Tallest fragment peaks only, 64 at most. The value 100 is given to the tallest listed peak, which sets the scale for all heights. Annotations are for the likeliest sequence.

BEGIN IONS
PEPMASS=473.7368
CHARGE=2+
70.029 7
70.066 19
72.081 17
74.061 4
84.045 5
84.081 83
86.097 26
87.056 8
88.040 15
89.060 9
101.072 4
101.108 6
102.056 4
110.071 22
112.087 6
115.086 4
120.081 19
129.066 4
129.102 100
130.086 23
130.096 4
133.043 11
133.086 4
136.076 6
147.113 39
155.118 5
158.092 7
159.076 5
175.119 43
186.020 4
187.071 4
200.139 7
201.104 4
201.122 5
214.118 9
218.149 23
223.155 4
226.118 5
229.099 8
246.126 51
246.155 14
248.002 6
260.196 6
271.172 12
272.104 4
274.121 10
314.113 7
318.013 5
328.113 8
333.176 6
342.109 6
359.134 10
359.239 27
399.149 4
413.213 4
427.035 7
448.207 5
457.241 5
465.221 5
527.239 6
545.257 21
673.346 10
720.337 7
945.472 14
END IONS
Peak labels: y1 +K (147.11), y2 +A (218.15), y3 +D (333.18), y4 +N[+0.9840] (448.21), y5 +P (545.26), y6 +K (673.35), b2 +C[+57.0215]I (274.12), y1-H2O (129.10), y1-NH3 (130.09), y2-H2O (200.14), y2-NH3 (201.12), y5-H2O (527.24), a1 (133.04), a2 (246.13), precursor-NH3^2 (465.22), int. PN[+0.9840]D (328.11), int. PN[+0.9840]DA (399.15), Imm-P (70.07), Imm-K-NH3 (84.08), Imm-L/I (86.10), Imm-D (88.04), Imm-K (101.11)
Top hit: C[+57.0215]IKPN[+0.9840]DAK
How sure: 99%
PTMs: carbamidomethylation on C1 and deamidation on N5
Precursor error: +0.1 ppm
Cleavages seen: 6 of 7
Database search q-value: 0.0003
Precursor neutral mass: 945.459 Da

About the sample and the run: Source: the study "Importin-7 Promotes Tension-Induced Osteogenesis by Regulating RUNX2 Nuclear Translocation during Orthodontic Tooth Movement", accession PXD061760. This sample is of Rattus norvegicus origin. Sample details: material: bone marrow mesenchymal stem cells (lysate); pull-down: anti-IPO7 antibody; extract: immunoprecipitate. The proteins were cleaved with trypsin. The instrument was Q Exactive. The peak lists were processed by MaxQuant, which moves fragments of known charge to their 1+ m/z.